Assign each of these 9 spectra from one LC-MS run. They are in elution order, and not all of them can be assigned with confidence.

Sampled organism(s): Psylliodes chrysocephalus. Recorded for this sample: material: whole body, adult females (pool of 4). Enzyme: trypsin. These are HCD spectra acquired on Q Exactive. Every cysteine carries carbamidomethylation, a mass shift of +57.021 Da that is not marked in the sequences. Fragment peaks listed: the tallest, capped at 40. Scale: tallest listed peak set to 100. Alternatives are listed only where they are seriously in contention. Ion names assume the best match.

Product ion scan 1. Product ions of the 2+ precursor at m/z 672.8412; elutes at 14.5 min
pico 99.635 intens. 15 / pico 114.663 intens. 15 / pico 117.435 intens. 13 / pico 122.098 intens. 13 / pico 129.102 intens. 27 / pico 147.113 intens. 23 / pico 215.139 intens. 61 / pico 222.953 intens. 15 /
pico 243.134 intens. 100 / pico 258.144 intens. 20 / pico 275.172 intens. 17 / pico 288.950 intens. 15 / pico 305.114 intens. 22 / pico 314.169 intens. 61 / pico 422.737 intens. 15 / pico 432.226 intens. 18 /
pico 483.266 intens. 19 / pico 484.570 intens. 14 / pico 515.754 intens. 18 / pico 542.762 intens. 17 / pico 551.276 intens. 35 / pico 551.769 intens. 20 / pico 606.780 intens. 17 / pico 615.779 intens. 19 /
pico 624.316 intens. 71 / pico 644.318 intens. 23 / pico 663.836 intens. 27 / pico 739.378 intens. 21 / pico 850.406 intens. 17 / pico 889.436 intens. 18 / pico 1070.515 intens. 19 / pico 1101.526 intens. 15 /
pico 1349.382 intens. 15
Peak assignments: 129.10: y1-H2O+, 147.11: y1+, 215.14: a2+, 243.13: b2+, 258.14: y2-NH3+, 275.17: y2+, 314.17: b3+, 483.27: y4+, 515.75: y8++, 542.76: y9-NH3++, 551.28: y9++, 606.78: y10-H2O++, 663.84: p-NH3++, 739.38: y6+, 850.41: y7-NH3+, 1101.53: y9+
Proposed sequence: LEAYQQQAHQK via the M+1 peak (prob. 99%)
Mods: none | Order taken from the database: L1-E2, Y4-Q5, A8-H9

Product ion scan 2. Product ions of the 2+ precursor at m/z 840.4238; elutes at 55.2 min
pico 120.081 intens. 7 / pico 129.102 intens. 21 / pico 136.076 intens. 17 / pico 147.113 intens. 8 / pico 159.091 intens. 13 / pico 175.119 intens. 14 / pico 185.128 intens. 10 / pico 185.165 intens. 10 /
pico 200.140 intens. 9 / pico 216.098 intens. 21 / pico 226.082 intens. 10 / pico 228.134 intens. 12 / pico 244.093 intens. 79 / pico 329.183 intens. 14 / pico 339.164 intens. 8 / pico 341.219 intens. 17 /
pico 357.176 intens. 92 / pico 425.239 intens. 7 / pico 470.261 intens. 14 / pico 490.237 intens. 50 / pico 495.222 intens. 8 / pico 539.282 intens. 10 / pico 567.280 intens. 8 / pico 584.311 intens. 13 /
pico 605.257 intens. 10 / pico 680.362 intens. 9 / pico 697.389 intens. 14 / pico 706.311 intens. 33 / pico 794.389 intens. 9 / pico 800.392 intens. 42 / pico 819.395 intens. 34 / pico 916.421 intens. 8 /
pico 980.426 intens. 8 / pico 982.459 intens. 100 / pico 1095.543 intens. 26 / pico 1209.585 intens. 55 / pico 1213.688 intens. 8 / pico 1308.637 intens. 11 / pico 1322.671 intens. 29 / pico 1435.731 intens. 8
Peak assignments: 129.10: y1-H2O+, 147.11: y1+, 159.09: W immonium, 185.13: b2+, 495.22: y4+, 794.39: y6+
Proposed sequence: LAASEQWVWLSNM(+15.99)K via the M+1 peak (prob. 40%); alternatively KNDICRPTASTFNR (prob. 15%)

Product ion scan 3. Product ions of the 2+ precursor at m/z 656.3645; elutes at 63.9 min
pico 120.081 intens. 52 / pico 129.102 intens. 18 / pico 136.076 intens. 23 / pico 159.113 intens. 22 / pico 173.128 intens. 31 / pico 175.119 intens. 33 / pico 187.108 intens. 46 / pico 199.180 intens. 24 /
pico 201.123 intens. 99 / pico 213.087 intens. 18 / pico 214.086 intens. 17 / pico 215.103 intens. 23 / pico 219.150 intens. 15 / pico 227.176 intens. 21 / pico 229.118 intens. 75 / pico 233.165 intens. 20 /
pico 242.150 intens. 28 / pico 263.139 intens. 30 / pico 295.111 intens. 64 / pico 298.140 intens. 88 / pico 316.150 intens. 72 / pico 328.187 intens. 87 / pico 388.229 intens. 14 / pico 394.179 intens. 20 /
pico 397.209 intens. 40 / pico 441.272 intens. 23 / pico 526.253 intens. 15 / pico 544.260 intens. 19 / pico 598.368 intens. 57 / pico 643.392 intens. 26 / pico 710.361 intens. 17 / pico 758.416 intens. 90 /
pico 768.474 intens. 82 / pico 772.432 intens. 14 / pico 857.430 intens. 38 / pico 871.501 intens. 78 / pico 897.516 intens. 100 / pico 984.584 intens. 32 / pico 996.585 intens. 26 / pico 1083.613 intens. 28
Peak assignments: 159.11: internal-SV-CO, 175.12: y1+, 187.11: internal-SV, 201.12: a2+, 229.12: b2+, 298.14: b3-H2O+, 316.15: b3+, 388.23: y4+, 397.21: b4-H2O+, 526.25: b5-H2O+, 544.26: b5+, 598.37: y6+, 768.47: y8+, 897.52: y9+, 996.59: y10+, 1083.61: y11+
Proposed sequence: DLSVEIGPLGGVR (prob. 99%)
Mods: none | Termini: one end was not made by the enzyme | Order taken from the database: D1-L2, I6-G7, P8-L9, G10-V12

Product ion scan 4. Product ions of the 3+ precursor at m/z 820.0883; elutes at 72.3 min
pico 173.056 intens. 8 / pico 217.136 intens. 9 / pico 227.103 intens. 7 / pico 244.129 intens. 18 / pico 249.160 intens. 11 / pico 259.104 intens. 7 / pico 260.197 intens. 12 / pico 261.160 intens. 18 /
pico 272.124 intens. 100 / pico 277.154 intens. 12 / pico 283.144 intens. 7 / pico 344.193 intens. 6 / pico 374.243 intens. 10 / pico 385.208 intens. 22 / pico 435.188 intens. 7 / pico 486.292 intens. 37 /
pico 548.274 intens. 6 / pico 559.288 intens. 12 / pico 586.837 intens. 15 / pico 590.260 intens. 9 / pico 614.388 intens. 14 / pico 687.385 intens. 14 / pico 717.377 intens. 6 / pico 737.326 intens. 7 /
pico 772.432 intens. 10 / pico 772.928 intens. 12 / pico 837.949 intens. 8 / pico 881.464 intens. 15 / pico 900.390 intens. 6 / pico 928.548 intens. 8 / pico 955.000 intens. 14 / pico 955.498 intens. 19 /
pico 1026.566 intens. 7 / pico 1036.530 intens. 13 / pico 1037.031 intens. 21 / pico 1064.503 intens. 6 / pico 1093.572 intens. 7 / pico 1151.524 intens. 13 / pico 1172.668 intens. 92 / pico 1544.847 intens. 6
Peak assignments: 173.06: b2+, 227.10: internal-PE, 244.13: a3+, 249.16: internal-IY-CO, 259.10: internal-GSN, 260.20: y2+, 272.12: b3+, 277.15: internal-IY, 385.21: b4+, 486.29: y4+, 548.27: b5+, 559.29: internal-PFSQV, 586.84: y10++, 614.39: y5+, 687.39: internal-PFSQVK, 772.43: y14++, 772.93: y14++ 13C, 837.95: y15++, 881.46: y16++, 928.55: y8+, 955.00: y17++, 955.50: y17++ 13C, 1036.53: y18++, 1037.03: y18++ 13C, 1172.67: y10+
Proposed sequence: DGVIYFSMGSNIPFSQVKPEIK via the M+2 peak (prob. 99%)
Mods: none | Order taken from the database: D1-G2, G9-I12, P13-F14, S15-V17, P19-E20, I21-K22

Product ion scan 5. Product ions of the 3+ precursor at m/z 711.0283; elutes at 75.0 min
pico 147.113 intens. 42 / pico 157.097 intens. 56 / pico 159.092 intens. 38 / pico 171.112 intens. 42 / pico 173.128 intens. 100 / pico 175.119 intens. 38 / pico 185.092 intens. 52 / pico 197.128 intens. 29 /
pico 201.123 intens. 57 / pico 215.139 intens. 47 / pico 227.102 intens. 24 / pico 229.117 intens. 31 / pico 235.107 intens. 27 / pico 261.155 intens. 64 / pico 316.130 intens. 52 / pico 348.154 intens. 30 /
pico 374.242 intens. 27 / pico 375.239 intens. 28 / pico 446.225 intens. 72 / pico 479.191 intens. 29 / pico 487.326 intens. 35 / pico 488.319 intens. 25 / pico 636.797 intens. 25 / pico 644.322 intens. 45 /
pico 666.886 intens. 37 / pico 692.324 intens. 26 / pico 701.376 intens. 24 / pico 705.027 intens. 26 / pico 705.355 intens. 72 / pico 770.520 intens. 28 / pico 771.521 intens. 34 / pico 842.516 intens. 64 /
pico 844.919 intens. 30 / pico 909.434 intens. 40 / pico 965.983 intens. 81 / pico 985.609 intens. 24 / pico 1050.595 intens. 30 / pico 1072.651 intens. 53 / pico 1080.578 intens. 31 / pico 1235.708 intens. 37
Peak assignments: 173.13: a2+, 175.12: y1+, 201.12: b2+, 375.24: y3+, 636.80: b11++, 644.32: y16+++, 705.03: p-H2O+++, 705.36: p-NH3+++, 909.43: y15++, 965.98: y16++
Proposed sequence: SILEANLHQVEIELESIR with a calcium ion in place of two protons (+37.947 Da) (unlocalised) (prob. 40%)

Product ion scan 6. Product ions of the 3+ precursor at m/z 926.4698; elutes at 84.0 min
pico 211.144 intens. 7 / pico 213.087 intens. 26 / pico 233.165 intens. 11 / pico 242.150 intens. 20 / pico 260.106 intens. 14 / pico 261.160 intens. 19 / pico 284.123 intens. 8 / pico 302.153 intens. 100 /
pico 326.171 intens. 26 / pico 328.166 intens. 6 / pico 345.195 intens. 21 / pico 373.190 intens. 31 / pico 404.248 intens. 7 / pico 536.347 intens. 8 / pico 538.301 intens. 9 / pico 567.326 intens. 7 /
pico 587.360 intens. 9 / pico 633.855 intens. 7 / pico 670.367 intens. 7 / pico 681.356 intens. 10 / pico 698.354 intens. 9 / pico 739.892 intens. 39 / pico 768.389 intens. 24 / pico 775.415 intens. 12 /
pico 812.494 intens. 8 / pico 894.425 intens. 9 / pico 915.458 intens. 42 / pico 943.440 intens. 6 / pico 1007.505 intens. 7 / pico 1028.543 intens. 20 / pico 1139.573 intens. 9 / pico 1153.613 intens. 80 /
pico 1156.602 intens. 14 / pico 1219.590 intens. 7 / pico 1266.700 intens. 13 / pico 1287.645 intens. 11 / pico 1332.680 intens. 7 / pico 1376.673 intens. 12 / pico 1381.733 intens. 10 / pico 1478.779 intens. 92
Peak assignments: 233.17: a2+, 261.16: b2+, 373.19: internal-LMQ, 404.25: y4+, 587.36: b6+, 681.36: y6+, 768.39: y7+, 915.46: y8+, 1028.54: y9+, 1139.57: y10-NH3+, 1156.60: y10+, 1287.65: y11+, 1376.67: b14+
Proposed sequence: IFVGGISANTTEGELMQLFSNYGTVK via the M+1 peak (prob. 90%)
Mods: none | Order taken from the database: I1-F2, V3-I6, S7-E14, N21-Y22, G23-K26

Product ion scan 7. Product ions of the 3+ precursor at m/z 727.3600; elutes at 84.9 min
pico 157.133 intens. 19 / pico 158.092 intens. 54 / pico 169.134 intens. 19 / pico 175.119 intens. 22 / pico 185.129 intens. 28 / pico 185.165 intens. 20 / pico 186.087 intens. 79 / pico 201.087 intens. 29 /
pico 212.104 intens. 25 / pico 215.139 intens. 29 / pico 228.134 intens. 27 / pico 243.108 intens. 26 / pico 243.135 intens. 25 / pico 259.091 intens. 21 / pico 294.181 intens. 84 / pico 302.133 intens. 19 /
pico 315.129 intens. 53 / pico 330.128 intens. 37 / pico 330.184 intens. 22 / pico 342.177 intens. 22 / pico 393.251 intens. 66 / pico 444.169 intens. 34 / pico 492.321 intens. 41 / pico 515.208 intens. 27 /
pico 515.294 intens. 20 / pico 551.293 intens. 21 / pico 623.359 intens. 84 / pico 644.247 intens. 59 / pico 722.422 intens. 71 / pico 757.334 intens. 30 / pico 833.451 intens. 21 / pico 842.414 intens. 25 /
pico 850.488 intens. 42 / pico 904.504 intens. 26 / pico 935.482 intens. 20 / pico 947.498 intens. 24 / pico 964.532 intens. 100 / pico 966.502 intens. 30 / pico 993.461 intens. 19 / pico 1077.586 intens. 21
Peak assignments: 158.09: a2+, 186.09: b2+, 201.09: internal-AE, 215.14: internal-TL, 228.13: internal-LN, 243.11: internal-NQ, 243.14: internal-EL, 259.09: internal-EE, 294.18: y2+, 315.13: b3+, 330.13: internal-AEE, 330.18: internal-VMV, 342.18: internal-NQV, 393.25: y3+, 444.17: b4+, 492.32: y4+, 515.21: b5+, 623.36: y5+, 644.25: b6+, 722.42: y6+, 757.33: b7+, 833.45: y7-NH3+, 850.49: y7+, 947.50: y8-NH3+, 964.53: y8+
Proposed sequence: NAEEAELEDTLNQVMVVFK via the M+1 peak (prob. 99%)
Mods: none | Order taken from the database: N1-A2, E8-L11, F18-K19

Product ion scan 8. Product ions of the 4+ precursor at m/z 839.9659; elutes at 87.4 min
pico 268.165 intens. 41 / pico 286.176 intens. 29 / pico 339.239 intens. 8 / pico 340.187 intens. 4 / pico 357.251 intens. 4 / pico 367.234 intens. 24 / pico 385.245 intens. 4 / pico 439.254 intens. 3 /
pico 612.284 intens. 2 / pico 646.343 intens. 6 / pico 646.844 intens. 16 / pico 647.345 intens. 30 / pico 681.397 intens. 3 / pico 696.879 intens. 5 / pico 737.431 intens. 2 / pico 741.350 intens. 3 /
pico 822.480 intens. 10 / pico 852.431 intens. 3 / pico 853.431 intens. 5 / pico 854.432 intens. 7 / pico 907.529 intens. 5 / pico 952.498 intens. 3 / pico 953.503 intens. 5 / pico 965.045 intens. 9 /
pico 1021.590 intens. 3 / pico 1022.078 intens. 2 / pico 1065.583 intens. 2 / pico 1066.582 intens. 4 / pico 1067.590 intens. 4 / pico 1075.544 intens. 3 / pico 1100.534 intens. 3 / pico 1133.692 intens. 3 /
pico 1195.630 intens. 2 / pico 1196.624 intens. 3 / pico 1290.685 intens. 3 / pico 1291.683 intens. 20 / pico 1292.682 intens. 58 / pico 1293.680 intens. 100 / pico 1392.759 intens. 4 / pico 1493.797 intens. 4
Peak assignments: 681.40: y20+++, 737.43: y14++, 822.48: y8+, 907.53: y18++, 965.05: y19++, 1021.59: y20++, 1100.53: b9+
Proposed sequence: IDWDVKDLDITIDGLGLIDRPVAATLATAFK via the M+1 peak (prob. 60%)

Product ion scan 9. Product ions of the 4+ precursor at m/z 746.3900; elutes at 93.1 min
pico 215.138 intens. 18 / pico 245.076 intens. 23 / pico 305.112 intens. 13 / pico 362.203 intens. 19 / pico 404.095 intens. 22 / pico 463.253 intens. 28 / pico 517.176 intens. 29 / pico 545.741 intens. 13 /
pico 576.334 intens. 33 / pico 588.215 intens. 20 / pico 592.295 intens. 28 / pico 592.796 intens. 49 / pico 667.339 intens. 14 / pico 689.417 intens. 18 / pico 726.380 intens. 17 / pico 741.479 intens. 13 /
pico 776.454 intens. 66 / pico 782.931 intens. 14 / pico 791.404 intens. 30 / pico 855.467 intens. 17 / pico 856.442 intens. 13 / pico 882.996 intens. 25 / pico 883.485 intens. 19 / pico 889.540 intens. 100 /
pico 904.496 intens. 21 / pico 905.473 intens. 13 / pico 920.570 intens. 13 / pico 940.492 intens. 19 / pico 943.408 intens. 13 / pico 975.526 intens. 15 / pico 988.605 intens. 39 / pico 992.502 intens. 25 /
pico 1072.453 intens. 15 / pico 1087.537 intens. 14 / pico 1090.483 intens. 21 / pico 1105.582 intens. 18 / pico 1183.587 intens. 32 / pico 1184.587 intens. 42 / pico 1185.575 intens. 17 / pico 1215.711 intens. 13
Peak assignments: 215.14: a2+, 362.20: y4+, 463.25: y5+, 576.33: y6+, 689.42: y7+, 776.45: y8+, 889.54: y9+, 943.41: b9+, 988.61: y10+, 1072.45: b10-H2O+, 1090.48: b10+, 1215.71: y12+
Proposed sequence: ELANTQN(+0.98)GNFVYSGLSANLVLSLLTSGAK (prob. 60%); alternatively ELAN(+0.98)TQNGNFVYSGLSANLVLSLLTSGAK (prob. 10%); alternatively ELANTQNGN(+0.98)FVYSGLSANLVLSLLTSGAK (prob. 10%); alternatively ELANTQ(+0.98)NGNFVYSGLSANLVLSLLTSGAK (prob. 5%)